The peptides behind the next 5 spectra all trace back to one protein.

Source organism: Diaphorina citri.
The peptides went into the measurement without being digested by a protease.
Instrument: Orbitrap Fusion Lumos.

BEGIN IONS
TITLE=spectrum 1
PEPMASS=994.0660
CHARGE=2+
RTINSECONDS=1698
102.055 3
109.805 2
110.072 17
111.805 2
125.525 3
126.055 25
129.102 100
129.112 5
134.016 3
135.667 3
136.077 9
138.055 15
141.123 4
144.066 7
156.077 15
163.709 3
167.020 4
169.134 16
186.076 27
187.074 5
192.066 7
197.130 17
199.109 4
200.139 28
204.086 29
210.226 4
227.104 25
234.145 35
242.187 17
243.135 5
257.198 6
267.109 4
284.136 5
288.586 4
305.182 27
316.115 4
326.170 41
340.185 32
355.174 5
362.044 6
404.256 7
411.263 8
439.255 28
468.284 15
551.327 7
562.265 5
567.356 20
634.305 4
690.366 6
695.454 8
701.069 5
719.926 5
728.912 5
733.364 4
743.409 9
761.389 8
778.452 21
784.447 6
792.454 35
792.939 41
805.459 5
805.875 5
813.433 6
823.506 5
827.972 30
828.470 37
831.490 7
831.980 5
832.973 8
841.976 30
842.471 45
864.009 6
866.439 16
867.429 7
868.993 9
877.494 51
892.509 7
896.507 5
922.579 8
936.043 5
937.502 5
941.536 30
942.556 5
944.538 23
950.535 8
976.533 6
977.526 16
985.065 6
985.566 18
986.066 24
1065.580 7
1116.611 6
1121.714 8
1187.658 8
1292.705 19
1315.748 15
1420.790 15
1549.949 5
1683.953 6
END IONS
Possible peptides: {"VPELKKNIAKGEEFVAKS": "secure, 99%"}
Peaks accounted for: 234.15 [y2], 305.18 [y3], 404.26 [y4], 551.33 [y5], 866.44 [y8], 1065.58 [y10], 1292.71 [y12], 1420.79 [y13], 831.49 [y15^2], 944.54 [y17^2], 197.13 [b2], 326.17 [b3], 439.26 [b4], 567.36 [b5], 695.45 [b6], 922.58 [b8], 1121.71 [b10], 792.45 [b14^2], 841.98 [b15^2], 877.49 [b16^2], 941.54 [b17^2], 976.53 [y9-H2O], 936.04 [y17-NH3^2], 832.97 [b15-H2O^2], 868.99 [b16-NH3^2], 169.13 [a2], 411.26 [a4], 985.07 [precursor-H2O^2], 985.57 [precursor-NH3^2], 316.12 [int. GEE], 468.28 [int. PELK], 102.06 [imm(E)], 842.47 [b15^2 13C], 986.07 [precursor-NH3^2 13C]

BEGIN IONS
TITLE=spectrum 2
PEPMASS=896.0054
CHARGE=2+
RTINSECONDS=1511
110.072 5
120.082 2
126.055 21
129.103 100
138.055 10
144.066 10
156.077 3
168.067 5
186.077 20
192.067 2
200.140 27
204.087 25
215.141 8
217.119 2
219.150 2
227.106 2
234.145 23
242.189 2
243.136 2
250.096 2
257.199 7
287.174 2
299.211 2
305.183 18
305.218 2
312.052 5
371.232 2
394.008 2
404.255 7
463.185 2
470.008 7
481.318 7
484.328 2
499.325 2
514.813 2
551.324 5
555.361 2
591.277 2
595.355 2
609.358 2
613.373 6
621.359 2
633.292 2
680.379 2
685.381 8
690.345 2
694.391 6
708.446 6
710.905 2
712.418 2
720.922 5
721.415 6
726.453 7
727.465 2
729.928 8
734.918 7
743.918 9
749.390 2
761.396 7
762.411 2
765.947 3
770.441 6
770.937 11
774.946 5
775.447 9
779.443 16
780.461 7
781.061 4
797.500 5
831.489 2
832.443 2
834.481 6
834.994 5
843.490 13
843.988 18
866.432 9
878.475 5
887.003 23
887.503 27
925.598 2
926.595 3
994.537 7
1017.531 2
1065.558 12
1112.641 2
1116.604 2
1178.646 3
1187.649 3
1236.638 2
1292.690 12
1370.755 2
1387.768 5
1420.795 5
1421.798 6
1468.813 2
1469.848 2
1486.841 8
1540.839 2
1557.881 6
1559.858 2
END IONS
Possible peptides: {"ELKKNIAKGEEFVAKS": "secure, 99%"}
Peaks accounted for: 234.15 [y2], 305.18 [y3], 404.26 [y4], 551.32 [y5], 680.38 [y6], 866.43 [y8], 994.54 [y9], 1065.56 [y10], 1178.65 [y11], 1292.69 [y12], 1420.80 [y13], 710.91 [y13^2], 774.95 [y14^2], 831.49 [y15^2], 243.14 [b2], 371.23 [b3], 499.33 [b4], 613.37 [b5], 726.45 [b6], 797.50 [b7], 925.60 [b8], 1387.77 [b12], 694.39 [b12^2], 1486.84 [b13], 743.92 [b13^2], 1557.88 [b14], 779.44 [b14^2], 843.49 [b15^2], 217.12 [y2-NH3], 287.17 [y3-H2O], 765.95 [y14-H2O^2], 481.32 [b4-H2O], 595.36 [b5-H2O], 708.45 [b6-H2O], 780.46 [b7-NH3], 1370.76 [b12-NH3], 685.38 [b12-H2O^2], 1468.81 [b13-H2O], 734.92 [b13-H2O^2], 1540.84 [b14-NH3], 770.44 [b14-H2O^2], 770.94 [b14-NH3^2], 834.48 [b15-H2O^2], 215.14 [a2], 887.00 [precursor-H2O^2], 887.50 [precursor-NH3^2], 200.14 [int. AK], 242.19 [int. LK], 257.20 [int. KK], 299.21 [int. VAK], 463.19 [int. GEEF], 484.33 [int. LKKN], 120.08 [imm(F)], 775.45 [y14^2 13C], 843.99 [b15^2 13C], 926.60 [b8 13C], 1421.80 [y13 13C]

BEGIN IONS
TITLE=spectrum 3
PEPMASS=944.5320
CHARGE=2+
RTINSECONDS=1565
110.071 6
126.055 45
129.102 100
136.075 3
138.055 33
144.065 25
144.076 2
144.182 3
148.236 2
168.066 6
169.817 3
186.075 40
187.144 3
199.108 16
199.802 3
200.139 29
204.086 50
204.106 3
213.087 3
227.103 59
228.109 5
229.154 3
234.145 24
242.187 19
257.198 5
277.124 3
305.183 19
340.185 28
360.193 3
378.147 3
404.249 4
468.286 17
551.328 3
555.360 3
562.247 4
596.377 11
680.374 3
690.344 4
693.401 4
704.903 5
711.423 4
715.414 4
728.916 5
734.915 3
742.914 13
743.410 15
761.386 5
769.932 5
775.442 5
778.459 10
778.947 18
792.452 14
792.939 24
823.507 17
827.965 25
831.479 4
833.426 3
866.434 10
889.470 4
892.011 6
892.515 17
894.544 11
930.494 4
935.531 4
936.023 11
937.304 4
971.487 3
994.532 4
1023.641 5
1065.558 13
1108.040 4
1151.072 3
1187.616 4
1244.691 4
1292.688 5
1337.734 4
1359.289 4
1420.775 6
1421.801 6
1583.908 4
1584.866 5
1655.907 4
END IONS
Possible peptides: {"PELKKNIAKGEEFVAKS": "secure, 99%"}
Peaks accounted for: 234.15 [y2], 305.18 [y3], 404.25 [y4], 551.33 [y5], 680.37 [y6], 866.43 [y8], 994.53 [y9], 1065.56 [y10], 1292.69 [y12], 1420.78 [y13], 831.48 [y15^2], 227.10 [b2], 340.19 [b3], 468.29 [b4], 596.38 [b5], 823.51 [b7], 894.54 [b8], 1337.73 [b12], 742.91 [b13^2], 1583.91 [b14], 792.45 [b14^2], 827.97 [b15^2], 892.01 [b16^2], 693.40 [b6-NH3], 199.11 [a2], 935.53 [precursor-H2O^2], 936.02 [precursor-NH3^2], 743.41 [b13^2 13C]

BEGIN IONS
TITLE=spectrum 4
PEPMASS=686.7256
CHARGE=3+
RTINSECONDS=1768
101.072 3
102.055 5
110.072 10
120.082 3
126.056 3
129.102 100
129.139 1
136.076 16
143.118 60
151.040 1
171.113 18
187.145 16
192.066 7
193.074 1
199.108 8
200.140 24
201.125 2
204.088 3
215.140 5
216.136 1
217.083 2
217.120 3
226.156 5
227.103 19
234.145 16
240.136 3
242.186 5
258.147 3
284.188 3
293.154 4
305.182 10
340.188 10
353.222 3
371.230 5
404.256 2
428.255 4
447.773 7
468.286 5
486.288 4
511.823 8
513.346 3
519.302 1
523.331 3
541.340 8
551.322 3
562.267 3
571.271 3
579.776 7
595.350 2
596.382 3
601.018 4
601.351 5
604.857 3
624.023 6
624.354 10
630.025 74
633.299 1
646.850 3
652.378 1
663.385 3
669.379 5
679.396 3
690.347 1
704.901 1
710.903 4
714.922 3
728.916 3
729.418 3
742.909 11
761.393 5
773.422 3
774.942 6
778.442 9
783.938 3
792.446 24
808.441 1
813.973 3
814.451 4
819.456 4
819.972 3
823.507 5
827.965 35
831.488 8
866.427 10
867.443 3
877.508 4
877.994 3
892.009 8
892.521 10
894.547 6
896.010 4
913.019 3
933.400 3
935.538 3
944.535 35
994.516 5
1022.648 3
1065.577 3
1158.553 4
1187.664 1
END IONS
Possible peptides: {"AVPELKKNIAKGEEFVAKS": "secure, 99%"}
Peaks accounted for: 234.15 [y2], 305.18 [y3], 404.26 [y4], 551.32 [y5], 866.43 [y8], 994.52 [y9], 1065.58 [y10], 646.85 [y12^2], 710.90 [y13^2], 774.94 [y14^2], 831.49 [y15^2], 896.01 [y16^2], 944.54 [y17^2], 630.03 [y17^3], 171.11 [b2], 827.97 [b15^2], 877.51 [b16^2], 913.02 [b17^2], 216.14 [y2-H2O], 217.12 [y2-NH3], 935.54 [y17-H2O^2], 819.46 [b15-NH3^2], 143.12 [a2], 340.19 [int. PEL], 353.22 [int. ELK-H2O], 371.23 [int. ELK], 468.29 [int. PELK], 596.38 [int. PELKK], 102.06 [imm(E)], 120.08 [imm(F)]

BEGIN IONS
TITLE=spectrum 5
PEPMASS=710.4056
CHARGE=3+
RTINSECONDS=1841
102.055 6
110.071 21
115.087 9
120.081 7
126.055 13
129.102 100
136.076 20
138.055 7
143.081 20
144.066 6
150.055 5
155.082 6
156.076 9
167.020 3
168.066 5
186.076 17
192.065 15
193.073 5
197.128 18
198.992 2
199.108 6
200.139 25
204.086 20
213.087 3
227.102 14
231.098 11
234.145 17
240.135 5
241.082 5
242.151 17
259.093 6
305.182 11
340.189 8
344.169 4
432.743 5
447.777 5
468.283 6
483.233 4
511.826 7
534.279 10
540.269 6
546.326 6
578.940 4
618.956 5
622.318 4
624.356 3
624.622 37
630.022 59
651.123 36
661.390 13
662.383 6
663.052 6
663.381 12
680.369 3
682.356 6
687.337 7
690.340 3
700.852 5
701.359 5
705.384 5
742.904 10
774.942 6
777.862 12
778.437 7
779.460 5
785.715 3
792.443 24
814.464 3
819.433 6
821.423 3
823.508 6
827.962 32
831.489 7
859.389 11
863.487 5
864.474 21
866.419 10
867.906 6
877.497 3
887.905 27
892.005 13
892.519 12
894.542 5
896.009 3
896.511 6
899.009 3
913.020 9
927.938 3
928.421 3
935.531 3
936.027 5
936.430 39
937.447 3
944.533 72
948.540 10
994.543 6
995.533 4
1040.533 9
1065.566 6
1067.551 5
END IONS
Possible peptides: {"AAVPELKKNIAKGEEFVAKS": "secure, 99%"}
Peaks accounted for: 234.15 [y2], 305.18 [y3], 680.37 [y6], 866.42 [y8], 1065.57 [y10], 774.94 [y14^2], 831.49 [y15^2], 896.01 [y16^2], 944.53 [y17^2], 630.02 [y17^3], 663.05 [y18^3], 143.08 [b2], 242.15 [b3], 863.49 [b16^2], 913.02 [b17^2], 948.54 [b18^2], 935.53 [y17-H2O^2], 936.03 [y17-NH3^2], 115.09 [a2], 102.06 [imm(E)], 120.08 [imm(F)], 663.38 [y18^3 13C]

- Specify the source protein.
  Malate dehydrogenase, mitochondrial (LOC103509286, A0A3Q0IXQ7).

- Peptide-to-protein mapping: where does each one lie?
  AAVPELKKNIAKGEEFVAKS (230-249), AVPELKKNIAKGEEFVAKS (231-249), VPELKKNIAKGEEFVAKS (232-249), PELKKNIAKGEEFVAKS (233-249), ELKKNIAKGEEFVAKS (234-249).

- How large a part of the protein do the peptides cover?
  8%, that is 20 of 249 residues.